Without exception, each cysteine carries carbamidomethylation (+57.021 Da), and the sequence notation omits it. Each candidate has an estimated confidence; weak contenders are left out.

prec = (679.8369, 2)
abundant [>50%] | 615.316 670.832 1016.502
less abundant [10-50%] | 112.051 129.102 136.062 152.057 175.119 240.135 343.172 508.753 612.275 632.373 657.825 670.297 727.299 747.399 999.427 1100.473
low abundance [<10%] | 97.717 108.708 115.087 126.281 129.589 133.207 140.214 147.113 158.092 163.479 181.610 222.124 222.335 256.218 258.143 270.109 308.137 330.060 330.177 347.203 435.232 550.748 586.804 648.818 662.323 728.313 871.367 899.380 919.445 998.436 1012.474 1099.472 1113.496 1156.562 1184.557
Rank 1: EGRPGDDATLTAR (99%)
Monoisotopic mass: 1357.6586 Da; Mass error: +0.5 ppm; Backbone bonds with an ion: 9 of 12; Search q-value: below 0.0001; Protein: Polyribonucleotide nucleotidyltransferase (pnp, Q99UJ8); Taxon: Staphylococcus aureus; Precursor neutral mass: 1357.659 Da
Peak assignments: 175.119 -> y1; 347.203 -> y3; 632.373 -> y6; 747.399 -> y7; 919.445 -> y9; 1016.502 -> y10; 508.753 -> y10++; 586.804 -> y11++; 615.316 -> y12++; 343.172 -> b3; 612.275 -> b6; 727.299 -> b7; 899.380 -> b9; 1012.474 -> b10; 1184.557 -> b12; 158.092 -> y1-NH3; 330.177 -> y3-NH3; 1156.562 -> a12; 670.832 -> parent-H2O++; 270.109 -> int(PGD)

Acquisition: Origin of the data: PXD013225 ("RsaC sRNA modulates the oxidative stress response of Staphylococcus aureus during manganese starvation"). Biological source: Staphylococcus aureus. The sample: material: cytoplasmic proteins; method: label-free nanoLC-MS/MS. Proteins were digested with trypsin.